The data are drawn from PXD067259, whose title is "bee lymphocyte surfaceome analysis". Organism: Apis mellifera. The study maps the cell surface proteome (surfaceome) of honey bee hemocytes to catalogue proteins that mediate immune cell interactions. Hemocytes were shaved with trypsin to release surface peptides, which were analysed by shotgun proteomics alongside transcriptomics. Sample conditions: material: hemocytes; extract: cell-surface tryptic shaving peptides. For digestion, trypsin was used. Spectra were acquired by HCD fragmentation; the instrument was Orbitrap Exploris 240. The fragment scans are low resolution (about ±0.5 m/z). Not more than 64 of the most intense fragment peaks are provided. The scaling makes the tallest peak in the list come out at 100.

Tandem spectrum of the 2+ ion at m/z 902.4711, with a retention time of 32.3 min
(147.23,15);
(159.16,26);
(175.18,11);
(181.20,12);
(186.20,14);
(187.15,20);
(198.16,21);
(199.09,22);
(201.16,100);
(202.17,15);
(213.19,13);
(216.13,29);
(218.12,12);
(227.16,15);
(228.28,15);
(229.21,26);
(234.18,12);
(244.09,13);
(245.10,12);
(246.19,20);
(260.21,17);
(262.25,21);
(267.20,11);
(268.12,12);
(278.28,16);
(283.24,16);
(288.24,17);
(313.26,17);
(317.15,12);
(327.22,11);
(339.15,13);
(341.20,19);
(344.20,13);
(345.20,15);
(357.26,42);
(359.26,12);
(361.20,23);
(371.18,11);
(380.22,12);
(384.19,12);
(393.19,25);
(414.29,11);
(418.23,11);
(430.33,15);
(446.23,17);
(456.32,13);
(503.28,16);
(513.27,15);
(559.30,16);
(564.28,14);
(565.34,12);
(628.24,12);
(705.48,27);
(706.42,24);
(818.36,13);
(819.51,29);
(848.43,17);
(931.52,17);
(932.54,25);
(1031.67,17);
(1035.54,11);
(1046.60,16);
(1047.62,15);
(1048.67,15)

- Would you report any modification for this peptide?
  No modification to report.

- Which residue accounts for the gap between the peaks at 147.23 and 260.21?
  Difference 112.98, in line with leucine or isoleucine (L/I) (residue mass 113.08).

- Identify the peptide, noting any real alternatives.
  DIQSSENVIITTNEIK, 99%

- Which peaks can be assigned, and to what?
  y1 = 147.23, a2 = 201.16, b2 = 229.21, y2 = 260.21, b3-H2O = 339.15, b3 = 357.26, y4 or a5 = 503.28, b5-H2O = 513.27, y6 = 705.48, y8 = 931.52

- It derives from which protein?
  Transport and Golgi organization protein 1 isoform X1 (LOC412103, A0A7M7L661), residues 497 to 512.